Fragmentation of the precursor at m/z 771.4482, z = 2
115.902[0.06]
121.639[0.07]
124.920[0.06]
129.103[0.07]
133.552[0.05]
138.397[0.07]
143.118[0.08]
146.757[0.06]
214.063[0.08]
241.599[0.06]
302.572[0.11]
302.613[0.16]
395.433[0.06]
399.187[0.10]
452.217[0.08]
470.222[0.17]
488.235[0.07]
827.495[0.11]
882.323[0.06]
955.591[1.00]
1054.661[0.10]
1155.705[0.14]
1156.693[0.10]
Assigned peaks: {"y8": 955.59, "b5-H2O": 470.22, "y10": 1155.71, "y9": 1054.66, "a2": 143.12, "y1-H2O": 129.10, "b5": 488.24}
Rank 1: VASETVPEILSLRK, 60%

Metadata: The sample under study is from Aspergillus brasiliensis CBS 101740. Sample details: strain: CBS 101740; material: conidia; treatment: untreated control; dose: 0 J/cm2. The peptides result from digestion with trypsin. Spectrometer: Q Exactive HF.